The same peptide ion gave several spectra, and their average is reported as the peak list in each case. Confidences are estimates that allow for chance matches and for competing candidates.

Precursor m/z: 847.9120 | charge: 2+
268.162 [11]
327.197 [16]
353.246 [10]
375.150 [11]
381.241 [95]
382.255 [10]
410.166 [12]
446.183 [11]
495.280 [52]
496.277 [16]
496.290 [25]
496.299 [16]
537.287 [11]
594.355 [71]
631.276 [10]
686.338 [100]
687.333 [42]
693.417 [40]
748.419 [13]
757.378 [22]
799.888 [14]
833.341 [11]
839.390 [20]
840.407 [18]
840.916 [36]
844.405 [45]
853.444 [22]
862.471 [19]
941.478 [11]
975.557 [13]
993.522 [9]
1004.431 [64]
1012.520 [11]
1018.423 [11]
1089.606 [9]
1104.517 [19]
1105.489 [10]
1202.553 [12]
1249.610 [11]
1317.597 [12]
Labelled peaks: {"y7": 748.42, "y8 +N": 862.47, "y9 +L": 975.56, "y10 +N": 1089.61, "y11 +C[+57.0215]": 1249.61, "b4": 375.15, "b5 +A": 446.18, "b8 +C[+57.0215]NL": 833.34, "b10 +NA": 1018.42, "p-NH3^2": 839.39}
What it could be:
1) DSTAAC[+57.0215]NLNAAQLFAK, 0.90
Modifications: carbamidomethylation on C6; Bond coverage: 7 of 15

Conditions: Derived from Zea mays. Fragmentation method: CID.